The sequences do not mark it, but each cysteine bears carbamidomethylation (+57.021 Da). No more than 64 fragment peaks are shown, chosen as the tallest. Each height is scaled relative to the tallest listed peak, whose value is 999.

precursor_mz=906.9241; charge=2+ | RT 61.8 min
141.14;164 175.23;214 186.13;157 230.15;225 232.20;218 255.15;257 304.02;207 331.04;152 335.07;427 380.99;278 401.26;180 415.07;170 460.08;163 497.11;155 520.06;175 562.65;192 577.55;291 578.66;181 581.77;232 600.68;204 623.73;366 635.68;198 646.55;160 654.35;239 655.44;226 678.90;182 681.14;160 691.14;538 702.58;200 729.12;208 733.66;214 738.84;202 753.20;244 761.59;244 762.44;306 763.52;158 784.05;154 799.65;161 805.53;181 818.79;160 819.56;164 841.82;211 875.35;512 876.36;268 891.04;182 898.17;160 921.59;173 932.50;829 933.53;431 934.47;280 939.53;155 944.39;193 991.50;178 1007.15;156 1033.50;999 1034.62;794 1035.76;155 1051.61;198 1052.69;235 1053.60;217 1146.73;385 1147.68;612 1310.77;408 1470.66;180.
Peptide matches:
  GGASACYLTGGGALEICR - 99%
Bonds covered: 9 of 17; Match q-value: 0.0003; Measured neutral mass: 1811.834 Da; Residues whose order the peaks leave open: G1-A3, S4-Y7, A13-L14, E15-I16
Ion assignments: 175.23: y1, 186.13: b3, 255.15: b4-H2O, 335.07: y2, 577.55: y4, 761.59: y6, 762.44: b8-H2O, 763.52: b8-H2O iso1, 875.35: y8, 876.36: y8 iso1, 898.17: precursor-H2O^2+, 932.50: y9, 933.53: y9 iso1, 1033.50: y10, 1034.62: y10 iso1, 1052.69: b12, 1146.73: y11

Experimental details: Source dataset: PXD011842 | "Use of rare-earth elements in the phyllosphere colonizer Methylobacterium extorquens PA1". Sampled organism(s): Methylorubrum extorquens PA1. The digest was prepared with trypsin. Spectra were acquired by HCD fragmentation; the instrument was Orbitrap Fusion. Fragments were measured at unit resolution, so match them within 0.5 m/z.